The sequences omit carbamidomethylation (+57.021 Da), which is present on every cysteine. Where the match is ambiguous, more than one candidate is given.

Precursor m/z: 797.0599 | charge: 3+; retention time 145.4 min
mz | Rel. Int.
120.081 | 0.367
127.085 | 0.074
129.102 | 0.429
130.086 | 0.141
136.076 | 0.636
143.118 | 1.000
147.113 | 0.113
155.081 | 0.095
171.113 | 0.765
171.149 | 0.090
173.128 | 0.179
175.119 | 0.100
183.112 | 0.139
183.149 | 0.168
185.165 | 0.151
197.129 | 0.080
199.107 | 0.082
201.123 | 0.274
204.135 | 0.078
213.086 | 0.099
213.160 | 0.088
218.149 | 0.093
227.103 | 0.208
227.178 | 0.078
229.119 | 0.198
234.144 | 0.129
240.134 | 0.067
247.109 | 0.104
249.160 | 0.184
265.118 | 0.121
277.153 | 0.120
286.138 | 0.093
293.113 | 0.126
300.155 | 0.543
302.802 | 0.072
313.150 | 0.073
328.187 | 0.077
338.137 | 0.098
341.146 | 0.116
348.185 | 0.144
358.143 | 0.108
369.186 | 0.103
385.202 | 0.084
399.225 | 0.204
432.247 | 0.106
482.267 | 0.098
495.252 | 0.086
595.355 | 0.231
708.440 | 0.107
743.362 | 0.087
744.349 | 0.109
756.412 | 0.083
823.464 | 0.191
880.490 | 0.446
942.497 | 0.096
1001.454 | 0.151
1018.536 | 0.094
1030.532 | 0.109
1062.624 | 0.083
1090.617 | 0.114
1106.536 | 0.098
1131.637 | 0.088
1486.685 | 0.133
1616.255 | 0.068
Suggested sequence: GIEVVIYEPEMKEETFFNSK - 0.99
Monoisotopic mass: 2388.1559 Da
Error: +0.8 ppm
Intensity explained: 61%
Cleavages seen: 9 of 19
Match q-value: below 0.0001
Protein match: UDP-glucose 6-dehydrogenase (ugd, B4F145)
Taxon: Proteus mirabilis
Precursor neutral mass: 2388.158 Da
Order not shown by the fragments: G1-I2, V5-E8, P9-K12, E13-F16
Peaks accounted for: a2 at 143.12, b2 at 171.11, imm Y at 136.08, b3 at 300.16, y1-H2O at 129.10, imm F at 120.08, internal EV-CO at 201.12, internal EP at 227.10, b4 at 399.23, internal EV at 229.12, internal IY-CO at 249.16, y8 at 1001.45, internal VI-CO at 185.17, y3 at 348.19, y1-NH3 at 130.09, y12 at 1486.69, y2 at 234.14, internal YE at 293.11, internal YE-CO at 265.12, internal IY at 277.15, y1 at 147.11, internal PEM at 358.14, internal VI at 213.16, y4 at 495.25, internal EP-CO at 199.11, internal EVV at 328.19, y5-NH3++ at 313.15
Another precursor seems to contribute: RPDLIIDGPLQYDAAVM[Oxidation]ADVAK/3 at m/z 796.41, with y2 at 218.15, b3 at 369.19, y4 at 432.25, b5 at 595.36, b6 at 708.44, b7 at 823.46, b8 at 880.49, b10 at 1090.62

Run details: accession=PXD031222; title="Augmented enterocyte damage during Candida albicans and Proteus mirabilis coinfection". Organisms in this study: Candida albicans and Proteus mirabilis HI4320. The sample: strain: HI4320; medium: KBM cell culture medium; treatment: none (unconditioned medium); time: 5 h. The proteins underwent trypsin digestion. Measurements were performed with Q Exactive HF as the instrument.